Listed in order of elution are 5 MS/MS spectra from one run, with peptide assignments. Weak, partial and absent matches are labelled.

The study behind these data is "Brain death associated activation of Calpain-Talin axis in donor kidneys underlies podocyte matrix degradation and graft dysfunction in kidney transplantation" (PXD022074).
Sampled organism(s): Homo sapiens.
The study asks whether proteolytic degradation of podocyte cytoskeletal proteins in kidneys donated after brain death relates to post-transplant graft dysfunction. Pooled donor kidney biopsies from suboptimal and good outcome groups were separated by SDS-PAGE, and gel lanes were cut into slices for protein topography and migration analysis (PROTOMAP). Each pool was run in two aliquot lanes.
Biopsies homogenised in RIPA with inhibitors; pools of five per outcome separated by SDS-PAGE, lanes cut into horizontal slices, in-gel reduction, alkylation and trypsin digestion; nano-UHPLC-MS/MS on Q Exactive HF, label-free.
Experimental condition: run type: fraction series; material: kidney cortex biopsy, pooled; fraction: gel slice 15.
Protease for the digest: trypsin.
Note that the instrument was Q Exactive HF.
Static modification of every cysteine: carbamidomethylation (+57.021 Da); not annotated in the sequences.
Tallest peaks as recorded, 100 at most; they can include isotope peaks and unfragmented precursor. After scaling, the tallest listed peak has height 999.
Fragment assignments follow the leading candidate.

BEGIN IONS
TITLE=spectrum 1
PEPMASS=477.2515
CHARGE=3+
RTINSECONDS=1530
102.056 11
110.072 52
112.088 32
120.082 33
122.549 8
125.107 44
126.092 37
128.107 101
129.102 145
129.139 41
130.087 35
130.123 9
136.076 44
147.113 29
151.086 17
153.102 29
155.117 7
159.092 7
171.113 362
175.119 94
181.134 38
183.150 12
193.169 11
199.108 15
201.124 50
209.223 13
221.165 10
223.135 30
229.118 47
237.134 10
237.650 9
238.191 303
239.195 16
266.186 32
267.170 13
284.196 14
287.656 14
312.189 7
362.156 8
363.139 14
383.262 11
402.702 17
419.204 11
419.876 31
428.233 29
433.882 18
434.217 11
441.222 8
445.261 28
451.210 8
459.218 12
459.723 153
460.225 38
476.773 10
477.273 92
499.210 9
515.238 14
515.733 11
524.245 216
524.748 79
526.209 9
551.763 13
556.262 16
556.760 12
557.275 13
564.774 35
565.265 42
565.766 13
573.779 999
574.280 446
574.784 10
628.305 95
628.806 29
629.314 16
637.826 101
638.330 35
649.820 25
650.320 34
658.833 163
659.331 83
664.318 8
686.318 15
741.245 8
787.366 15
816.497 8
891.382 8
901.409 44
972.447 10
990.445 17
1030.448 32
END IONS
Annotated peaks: 102.056 E immonium; 112.088 R-NH3 immonium; 128.107 a1; 175.119 y1; 201.124 int(VE-CO); 223.135 y3^2; 229.118 int(VE); 266.186 b2-H2O; 267.170 b2-NH3; 284.196 b2; 287.656 y4^2; 383.262 b3; 402.702 y6^2; 428.233 y3-NH3; 445.261 y3; 451.210 y7-NH3^2; 459.723 y7^2; 460.225 y7^2 iso1; 515.238 y8-H2O^2; 515.733 y8-NH3^2; 524.245 y8^2; 524.748 y8^2 iso1; 557.275 y4-NH3; 564.774 y9-H2O^2; 565.265 y9-NH3^2; 565.766 y9-NH3^2 iso1; 573.779 y9^2; 574.280 y9^2 iso1; 574.784 y9^2 iso2; 637.826 y10^2; 638.330 y10^2 iso1; 686.318 y5-NH3; 787.366 y6-NH3; 901.409 y7-NH3; 1030.448 y8-NH3
Match: (ac)-IKVENTEENRR
How sure: probable

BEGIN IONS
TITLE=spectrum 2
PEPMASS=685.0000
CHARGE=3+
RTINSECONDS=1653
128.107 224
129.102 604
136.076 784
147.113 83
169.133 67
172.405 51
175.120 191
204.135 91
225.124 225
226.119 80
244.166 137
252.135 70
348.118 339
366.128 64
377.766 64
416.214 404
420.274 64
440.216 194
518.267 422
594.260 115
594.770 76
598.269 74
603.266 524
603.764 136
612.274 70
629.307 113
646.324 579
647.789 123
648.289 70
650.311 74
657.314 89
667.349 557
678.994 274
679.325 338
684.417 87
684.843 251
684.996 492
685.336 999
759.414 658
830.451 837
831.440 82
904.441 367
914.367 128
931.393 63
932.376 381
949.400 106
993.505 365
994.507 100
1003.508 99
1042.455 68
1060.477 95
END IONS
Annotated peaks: 128.107 a1; 136.076 Y immonium; 175.120 y1; 225.124 b2-H2O; 518.267 y4; 603.266 b9-H2O^2; 603.764 b9-H2O^2 iso1; 612.274 b9^2; 629.307 y5-NH3; 646.324 y5; 647.789 b10^2; 648.289 b10^2 iso1; 657.314 b5; 678.994 p-H2O^3; 679.325 p-H2O^3 iso1; 684.996 p^3; 685.336 p^3 iso1; 759.414 y6; 830.451 y7; 914.367 b7-H2O; 932.376 b7; 993.505 y8; 994.507 y8 iso1; 1042.455 b8-H2O; 1060.477 b8
Match: (ac)-ISREECDKYALQSQQR
How sure: likely

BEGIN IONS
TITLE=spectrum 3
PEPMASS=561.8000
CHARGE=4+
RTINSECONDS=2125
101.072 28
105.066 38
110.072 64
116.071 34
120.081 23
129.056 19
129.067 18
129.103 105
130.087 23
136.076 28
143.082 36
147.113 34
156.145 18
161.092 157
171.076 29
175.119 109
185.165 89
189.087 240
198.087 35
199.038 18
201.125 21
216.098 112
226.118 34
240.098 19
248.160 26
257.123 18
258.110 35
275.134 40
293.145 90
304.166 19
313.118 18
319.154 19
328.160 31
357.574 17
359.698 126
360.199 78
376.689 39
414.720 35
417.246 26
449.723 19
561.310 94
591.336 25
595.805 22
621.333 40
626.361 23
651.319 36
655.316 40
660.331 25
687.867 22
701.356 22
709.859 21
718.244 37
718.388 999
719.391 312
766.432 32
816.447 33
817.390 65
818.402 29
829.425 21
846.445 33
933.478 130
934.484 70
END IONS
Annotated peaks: -
Match: not identified

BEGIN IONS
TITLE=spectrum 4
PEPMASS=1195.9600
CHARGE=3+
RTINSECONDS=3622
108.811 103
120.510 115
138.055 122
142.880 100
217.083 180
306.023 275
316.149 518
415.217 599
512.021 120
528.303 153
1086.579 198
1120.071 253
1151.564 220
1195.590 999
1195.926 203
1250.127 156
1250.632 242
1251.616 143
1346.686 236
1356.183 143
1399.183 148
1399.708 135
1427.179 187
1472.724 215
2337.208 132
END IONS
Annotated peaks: 217.083 b2; 316.149 b3; 415.217 b4; 528.303 b5; 1086.579 y10; 1120.071 b21^2; 1151.564 y21^2; 1250.127 b23^2; 1250.632 b23^2 iso1; 1251.616 y23^2; 1346.686 y12; 1399.183 y26^2; 1427.179 b26^2; 1472.724 y27^2
Match: SEVVILFSAHSLPMSVVNRGDPYPQEVSATVQK isolated at M+1
How sure: probable

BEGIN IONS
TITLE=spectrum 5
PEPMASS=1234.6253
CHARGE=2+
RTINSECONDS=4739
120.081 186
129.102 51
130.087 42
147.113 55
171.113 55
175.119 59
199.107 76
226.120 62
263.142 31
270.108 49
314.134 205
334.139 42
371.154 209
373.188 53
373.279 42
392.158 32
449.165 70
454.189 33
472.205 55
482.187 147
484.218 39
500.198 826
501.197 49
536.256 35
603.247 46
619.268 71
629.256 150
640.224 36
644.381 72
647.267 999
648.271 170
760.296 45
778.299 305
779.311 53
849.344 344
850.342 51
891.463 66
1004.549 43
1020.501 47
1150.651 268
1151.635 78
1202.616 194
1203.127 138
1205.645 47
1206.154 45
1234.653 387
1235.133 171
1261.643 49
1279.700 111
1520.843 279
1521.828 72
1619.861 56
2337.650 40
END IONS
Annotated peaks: 120.081 F immonium; 129.102 y1-H2O; 130.087 y1-NH3; 147.113 y1; 171.113 a2; 199.107 b2; 226.120 int(PQ); 314.134 b3; 334.139 int(GEF); 371.154 b4; 373.188 int(PQF); 373.279 y3; 449.165 int(DGEF); 472.205 a5; 482.187 b5-H2O; 500.198 b5; 501.197 b5 iso1; 619.268 a6; 629.256 b6-H2O; 647.267 b6; 648.271 b6 iso1; 760.296 b7-H2O; 849.344 b8; 850.342 b8 iso1; 1150.651 y9; 1279.700 y10; 1520.843 y13
Match: (+26)-TADGEFMAVGAIEPQFYELLIK
How sure: probable